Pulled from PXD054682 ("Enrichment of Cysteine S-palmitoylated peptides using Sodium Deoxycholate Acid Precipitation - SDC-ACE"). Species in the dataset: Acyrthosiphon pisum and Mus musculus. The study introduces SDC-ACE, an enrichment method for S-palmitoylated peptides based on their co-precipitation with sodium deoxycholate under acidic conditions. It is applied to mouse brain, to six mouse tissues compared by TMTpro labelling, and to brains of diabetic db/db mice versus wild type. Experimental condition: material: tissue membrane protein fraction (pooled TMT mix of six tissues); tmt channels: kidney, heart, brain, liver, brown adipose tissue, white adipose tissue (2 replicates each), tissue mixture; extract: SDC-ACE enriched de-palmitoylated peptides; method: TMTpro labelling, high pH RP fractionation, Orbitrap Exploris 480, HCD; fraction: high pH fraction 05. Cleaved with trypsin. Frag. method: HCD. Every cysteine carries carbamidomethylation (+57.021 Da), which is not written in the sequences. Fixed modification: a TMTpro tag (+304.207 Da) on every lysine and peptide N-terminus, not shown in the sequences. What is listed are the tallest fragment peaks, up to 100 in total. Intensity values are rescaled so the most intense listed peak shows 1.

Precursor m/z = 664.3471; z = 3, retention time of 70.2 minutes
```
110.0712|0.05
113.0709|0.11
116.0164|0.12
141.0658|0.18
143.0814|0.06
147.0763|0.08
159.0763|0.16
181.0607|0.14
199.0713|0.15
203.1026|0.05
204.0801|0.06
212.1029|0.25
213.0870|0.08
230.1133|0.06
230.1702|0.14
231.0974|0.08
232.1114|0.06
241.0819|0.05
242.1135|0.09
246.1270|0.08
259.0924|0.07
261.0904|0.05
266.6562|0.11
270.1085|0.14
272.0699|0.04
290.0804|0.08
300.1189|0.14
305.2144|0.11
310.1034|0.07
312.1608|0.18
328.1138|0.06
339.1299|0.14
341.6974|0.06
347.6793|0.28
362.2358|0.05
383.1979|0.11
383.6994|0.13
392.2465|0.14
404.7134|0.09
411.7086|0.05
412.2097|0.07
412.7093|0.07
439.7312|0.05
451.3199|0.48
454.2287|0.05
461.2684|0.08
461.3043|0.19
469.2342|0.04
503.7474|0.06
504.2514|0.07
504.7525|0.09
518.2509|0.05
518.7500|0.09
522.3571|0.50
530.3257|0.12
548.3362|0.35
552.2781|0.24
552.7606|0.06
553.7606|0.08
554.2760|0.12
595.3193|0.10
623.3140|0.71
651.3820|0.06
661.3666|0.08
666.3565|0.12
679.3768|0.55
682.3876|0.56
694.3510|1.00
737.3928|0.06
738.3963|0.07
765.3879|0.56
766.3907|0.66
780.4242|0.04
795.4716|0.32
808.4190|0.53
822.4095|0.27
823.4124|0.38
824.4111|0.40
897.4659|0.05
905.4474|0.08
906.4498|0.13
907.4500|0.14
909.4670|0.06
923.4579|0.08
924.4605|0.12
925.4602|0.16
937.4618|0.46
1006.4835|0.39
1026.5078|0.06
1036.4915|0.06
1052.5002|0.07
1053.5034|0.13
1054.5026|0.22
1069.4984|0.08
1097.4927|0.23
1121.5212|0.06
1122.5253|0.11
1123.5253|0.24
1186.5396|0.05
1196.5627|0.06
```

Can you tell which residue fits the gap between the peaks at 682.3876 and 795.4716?
The gap equals 113.0840 and corresponds to leucine or isoleucine (L/I), which has a residue mass of 113.0841.

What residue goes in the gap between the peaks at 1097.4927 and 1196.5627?
The peaks are 99.0700 apart, matching valine (V) with residue mass 99.0684.

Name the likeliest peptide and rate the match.
#1 GVSMEECVLCAK (0.99)

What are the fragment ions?
whole tag 305.2144; y3²⁺ 341.6974; b1 362.2358; y1 451.3199; b2 461.3043; y2 522.3571; b3-H2O 530.3257; b3 548.3362; a4 651.3820; b4-H2O 661.3666; b4 679.3768; y3 682.3876; a5 780.4242; y4 795.4716; b5 808.4190; a6 909.4670; b6 937.4618; a7 1069.4984; b7 1097.4927; b8 1196.5627